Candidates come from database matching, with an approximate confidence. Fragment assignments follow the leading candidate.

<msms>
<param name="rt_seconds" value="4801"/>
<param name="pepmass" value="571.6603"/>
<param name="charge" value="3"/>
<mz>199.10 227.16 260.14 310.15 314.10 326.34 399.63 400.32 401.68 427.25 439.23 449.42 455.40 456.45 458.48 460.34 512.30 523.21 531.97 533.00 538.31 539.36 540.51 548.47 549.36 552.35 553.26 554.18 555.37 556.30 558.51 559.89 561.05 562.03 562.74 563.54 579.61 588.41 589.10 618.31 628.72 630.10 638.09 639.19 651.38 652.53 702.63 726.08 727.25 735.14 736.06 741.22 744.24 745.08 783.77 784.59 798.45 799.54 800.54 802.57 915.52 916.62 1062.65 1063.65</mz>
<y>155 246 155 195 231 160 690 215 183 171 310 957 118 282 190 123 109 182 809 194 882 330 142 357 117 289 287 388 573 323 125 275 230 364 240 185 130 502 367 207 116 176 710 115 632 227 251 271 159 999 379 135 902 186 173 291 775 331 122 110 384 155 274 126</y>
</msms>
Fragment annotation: 310.15: y2 +YK, 439.23: y3 +E, 538.31: y4 +V, 651.38: y5 +I, 326.34: y5++, 798.45: y6 +F, 456.45: y7++ +L, 548.47: y9++ +PS, 630.10: y10++ +Y, 744.24: y12++ +EV, 227.16: b2 +LI, 455.40: b4 +EV, 618.31: b5 +Y, 802.57: b7 +PS, 401.68: b7++, 915.52: b8 +L, 458.48: b8++, 1062.65: b9 +F, 531.97: b9++, 588.41: b10++ +I, 638.09: b11++ +V, 702.63: b12++ +E, 449.42: b8-H2O++, 199.10: a2, 539.36: y4 M+1, 652.53: y5 M+1, 799.54: y6 M+1, 916.62: b8 M+1, 1063.65: b9 M+1
Putative IDs: {"LIEVYPSLFIVEYK": "90%"}
Chemical formula: C85H129N15O22 | Precursor mass error: +9.0 ppm | Backbone bonds with an ion: 9 of 13 | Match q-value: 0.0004 | Source protein: Uncharacterized protein conserved in bacteria (AX245_02700, R4ZC53) | Residues: 44-57 | Protein's organism: Streptococcus agalactiae

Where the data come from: The study's record names Streptococcus agalactiae FSL S3-026 and Streptococcus dysgalactiae subsp. equisimilis SK1249. The sample was digested using trypsin. MS2 resolution: low (0.5 m/z tolerance).